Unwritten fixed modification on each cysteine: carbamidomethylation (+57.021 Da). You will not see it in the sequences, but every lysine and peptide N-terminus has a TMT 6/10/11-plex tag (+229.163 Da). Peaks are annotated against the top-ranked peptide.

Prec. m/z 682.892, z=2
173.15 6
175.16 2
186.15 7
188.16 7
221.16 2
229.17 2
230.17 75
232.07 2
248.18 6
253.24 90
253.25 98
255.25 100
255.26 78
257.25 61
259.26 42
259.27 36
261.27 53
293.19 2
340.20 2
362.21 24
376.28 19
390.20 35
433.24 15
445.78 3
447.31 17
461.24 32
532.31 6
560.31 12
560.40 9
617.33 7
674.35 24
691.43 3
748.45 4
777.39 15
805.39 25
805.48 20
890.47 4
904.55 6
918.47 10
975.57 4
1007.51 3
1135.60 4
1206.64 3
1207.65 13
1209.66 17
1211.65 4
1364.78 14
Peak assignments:
- intact tag, 230.17
- a1, 362.21
- y1, 376.28
- b1, 390.20
- a2, 433.24
- y2, 447.31
- b2, 461.24
- a3, 532.31
- b3, 560.31
- y3, 560.40
- b4, 617.33
- b5, 674.35
- y4, 691.43
- y5, 748.45
- a6, 777.39
- b6, 805.39
- y6, 805.48
- a7, 890.47
- y7, 904.55
- b7, 918.47
- precursor, 1364.78
Plausible peptides: {"CAVGGMIAK": 0.99}
Share of listed intensity explained: 37%
Cleavages seen: 8 of 8
Protein match: Testis-expressed sequence 264 protein (MGAL_10B074154, A0A8B6FCK2)
Position in protein: 97-105
Species: Mytilus galloprovincialis
Observed mass: 1363.769 Da
Order not fixed by the main ion series: none

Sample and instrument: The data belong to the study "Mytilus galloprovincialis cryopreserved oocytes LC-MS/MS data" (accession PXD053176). Taxon: Mytilus galloprovincialis. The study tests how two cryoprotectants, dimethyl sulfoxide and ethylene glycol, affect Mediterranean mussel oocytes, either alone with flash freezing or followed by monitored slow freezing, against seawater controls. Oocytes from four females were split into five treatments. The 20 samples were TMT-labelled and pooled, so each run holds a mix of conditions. Experimental condition: material: oocytes; multiplexed conditions: seawater control, DMSO 1.5 M, ethylene glycol 1.5 M, each cryoprotectant with flash freezing or monitored slow freezing; fraction: 7. Digestion was done with trypsin. The mass spectrometer used for acquisition was LTQ Orbitrap Elite.